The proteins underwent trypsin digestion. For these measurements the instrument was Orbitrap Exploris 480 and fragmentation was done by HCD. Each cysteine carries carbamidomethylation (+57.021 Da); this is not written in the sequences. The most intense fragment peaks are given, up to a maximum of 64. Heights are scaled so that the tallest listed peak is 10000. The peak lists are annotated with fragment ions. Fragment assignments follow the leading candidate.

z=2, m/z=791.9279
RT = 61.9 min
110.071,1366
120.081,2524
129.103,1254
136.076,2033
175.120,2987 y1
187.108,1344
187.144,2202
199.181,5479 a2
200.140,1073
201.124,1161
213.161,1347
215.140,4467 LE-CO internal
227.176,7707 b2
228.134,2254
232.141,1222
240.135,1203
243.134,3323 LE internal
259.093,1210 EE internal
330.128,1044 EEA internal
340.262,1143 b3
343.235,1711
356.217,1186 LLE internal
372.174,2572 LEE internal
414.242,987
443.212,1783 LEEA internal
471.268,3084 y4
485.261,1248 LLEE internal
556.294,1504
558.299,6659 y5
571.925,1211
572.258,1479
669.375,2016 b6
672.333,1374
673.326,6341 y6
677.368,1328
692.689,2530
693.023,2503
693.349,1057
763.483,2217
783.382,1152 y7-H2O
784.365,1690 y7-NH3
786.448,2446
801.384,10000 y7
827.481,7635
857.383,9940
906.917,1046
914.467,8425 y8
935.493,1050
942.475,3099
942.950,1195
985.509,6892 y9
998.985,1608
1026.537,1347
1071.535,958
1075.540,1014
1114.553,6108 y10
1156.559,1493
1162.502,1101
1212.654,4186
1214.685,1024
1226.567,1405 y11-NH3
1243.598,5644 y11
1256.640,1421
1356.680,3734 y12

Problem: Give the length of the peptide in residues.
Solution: 14 residues in total.

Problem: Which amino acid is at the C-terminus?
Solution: The residue is arginine (R).

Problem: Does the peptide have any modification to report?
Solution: No modification to report.

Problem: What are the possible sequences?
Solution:
- LLLEEALQDSPQAR (prob. 99%)

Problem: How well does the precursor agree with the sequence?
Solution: Calc. m/z 791.9254, error +3.2 ppm.

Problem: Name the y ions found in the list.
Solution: y1, y4, y5, y6, y7, y8, y9, y10, y11 and y12.

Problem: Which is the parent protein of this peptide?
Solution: DCC-interacting protein 13-beta (Appl2, Q8K3G9), residues 7 to 20.

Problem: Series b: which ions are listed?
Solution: b2, b3 and b6.